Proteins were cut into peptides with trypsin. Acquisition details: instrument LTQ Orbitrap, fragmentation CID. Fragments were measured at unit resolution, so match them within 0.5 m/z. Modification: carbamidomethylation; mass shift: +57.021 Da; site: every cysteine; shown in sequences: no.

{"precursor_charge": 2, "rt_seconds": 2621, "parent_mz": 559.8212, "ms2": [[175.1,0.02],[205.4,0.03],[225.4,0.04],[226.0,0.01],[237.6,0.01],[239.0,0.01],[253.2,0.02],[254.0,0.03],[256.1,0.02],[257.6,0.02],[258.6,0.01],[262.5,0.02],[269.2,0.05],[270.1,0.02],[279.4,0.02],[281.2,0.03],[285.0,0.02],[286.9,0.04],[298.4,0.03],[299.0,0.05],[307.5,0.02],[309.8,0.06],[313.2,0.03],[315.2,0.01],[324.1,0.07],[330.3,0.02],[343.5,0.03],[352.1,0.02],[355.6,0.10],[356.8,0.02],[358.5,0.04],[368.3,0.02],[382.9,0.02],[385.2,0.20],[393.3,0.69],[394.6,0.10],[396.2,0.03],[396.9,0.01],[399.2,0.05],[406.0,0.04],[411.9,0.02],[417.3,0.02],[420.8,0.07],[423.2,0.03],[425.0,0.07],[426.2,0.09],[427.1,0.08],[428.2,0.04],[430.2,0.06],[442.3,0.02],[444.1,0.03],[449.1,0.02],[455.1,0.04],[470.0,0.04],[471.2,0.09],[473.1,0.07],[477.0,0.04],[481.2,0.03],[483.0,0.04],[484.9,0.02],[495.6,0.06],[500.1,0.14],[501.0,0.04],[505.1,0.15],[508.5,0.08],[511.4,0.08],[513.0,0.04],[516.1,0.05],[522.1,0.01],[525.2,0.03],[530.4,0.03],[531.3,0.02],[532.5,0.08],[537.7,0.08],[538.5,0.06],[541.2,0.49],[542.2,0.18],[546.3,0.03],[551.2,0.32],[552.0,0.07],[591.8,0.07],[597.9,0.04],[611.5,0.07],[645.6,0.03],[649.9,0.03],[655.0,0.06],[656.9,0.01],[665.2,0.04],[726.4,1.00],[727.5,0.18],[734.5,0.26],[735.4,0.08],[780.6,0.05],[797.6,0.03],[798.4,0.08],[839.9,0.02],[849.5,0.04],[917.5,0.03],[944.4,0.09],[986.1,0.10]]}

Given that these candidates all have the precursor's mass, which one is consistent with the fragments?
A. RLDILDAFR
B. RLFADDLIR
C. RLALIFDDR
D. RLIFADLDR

A, namely RLDILDAFR. Match counts for b and y ions: 14 for A, 10 for B, 8 for C and 10 for D.

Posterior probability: 95%
Peak identities: 175.1 y1, 253.2 b2-NH3, 368.3 b3-NH3, 385.2 b3, 393.3 y3, 551.2 precursor-H2O^2, 611.5 b5, 726.4 b6, 727.5 b6 M+1, 734.5 y6, 735.4 y6 M+1, 797.6 b7, 849.5 y7, 944.4 b8